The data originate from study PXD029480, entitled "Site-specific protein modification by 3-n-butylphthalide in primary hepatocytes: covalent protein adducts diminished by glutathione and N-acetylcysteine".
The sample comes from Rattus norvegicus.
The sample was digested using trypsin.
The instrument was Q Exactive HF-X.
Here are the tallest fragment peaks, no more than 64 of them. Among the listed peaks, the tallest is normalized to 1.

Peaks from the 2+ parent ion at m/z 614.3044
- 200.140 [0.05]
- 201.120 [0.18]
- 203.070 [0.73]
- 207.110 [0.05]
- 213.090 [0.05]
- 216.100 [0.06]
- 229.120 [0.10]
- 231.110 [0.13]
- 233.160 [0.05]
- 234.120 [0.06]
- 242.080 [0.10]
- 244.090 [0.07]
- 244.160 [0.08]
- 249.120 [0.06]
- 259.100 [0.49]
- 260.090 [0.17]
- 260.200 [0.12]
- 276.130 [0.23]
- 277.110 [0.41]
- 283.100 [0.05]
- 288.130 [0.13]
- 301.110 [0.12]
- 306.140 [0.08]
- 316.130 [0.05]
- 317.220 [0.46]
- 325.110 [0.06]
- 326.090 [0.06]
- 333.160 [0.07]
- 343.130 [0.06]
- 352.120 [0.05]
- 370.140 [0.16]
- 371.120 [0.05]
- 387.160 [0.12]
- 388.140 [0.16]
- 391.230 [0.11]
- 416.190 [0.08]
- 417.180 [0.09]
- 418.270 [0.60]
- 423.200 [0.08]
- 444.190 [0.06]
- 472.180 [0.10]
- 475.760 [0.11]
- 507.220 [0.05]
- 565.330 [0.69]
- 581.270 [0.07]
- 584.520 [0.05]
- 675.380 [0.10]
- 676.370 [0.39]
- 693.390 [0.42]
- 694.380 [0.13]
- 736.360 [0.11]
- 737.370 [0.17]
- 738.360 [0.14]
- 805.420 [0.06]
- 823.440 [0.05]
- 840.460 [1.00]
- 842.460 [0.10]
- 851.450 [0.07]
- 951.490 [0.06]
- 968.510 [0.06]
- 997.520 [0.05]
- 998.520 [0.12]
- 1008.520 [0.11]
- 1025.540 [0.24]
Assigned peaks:
mz,ion
840.460,y7
203.070,b2
565.330,y5
418.270,y4
317.220,y3
693.390,y6
676.370,y6-NH3
1025.540,y9
260.090,b3
370.140,b4-H2O
388.140,b4
260.200,y2
475.760,y8-H2O(2+)
1008.520,y9-NH3
242.080,b3-H2O
675.380,y6-H2O
423.200,int FQF
951.490,y8-NH3
968.510,y8
823.440,y7-NH3
371.120,b4-NH3
Call: SDGQFQFTGIK
Probability: 0.99
Competing matches: none found
Modified residues: none | Formula: C55H82N14O18 | Theoretical neutral mass: 1226.5932 Da | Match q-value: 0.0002 | Precursor neutral mass: 1226.594 Da | Peptide ends: one end was not made by the enzyme | Order not fixed by the main ion series: S1-D2, I10-K11